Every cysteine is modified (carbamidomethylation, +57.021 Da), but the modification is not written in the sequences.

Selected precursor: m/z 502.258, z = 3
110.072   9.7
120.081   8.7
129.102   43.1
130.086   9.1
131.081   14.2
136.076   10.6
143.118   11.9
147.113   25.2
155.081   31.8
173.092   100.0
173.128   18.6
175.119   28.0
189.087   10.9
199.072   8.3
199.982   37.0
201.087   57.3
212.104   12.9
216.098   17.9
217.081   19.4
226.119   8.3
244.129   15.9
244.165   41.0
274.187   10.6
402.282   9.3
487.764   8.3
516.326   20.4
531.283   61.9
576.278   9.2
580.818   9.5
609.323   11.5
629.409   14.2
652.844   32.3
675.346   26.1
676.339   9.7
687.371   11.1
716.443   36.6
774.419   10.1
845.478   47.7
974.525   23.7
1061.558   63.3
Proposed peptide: AESGVSEESLNKVR
Probability: 99%
Chemical formula: C61H105N19O25
Calculated monoisotopic mass: 1503.7529 Da
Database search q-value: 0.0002
Order not fixed by the main ion series: A1-E2
Annotated peaks: y1 +R (175.12), y2 +V (274.19), y3 +K (402.28), y4 +N (516.33), y5 +L (629.41), y6 +S (716.44), y7 +E (845.48), y8 +E (974.53), y8²⁺ (487.76), y9 +S (1061.56), y9²⁺ (531.28), y10²⁺ +V (580.82), y11²⁺ +G (609.32), y12²⁺ +S (652.84), b2 +AE (201.09), a2 (173.09), internal ES-CO (189.09), internal ES-H2O (199.07), internal ES (217.08), internal SGV-H2O (226.12), internal SGV (244.13)

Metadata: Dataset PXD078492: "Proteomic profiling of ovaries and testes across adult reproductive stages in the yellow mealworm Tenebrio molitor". This one is from Tenebrio molitor. Sample details: material: ovary; time: 1 days post-eclosion. enzyme=trypsin. Instrument: Q Exactive HF; fragmentation: HCD.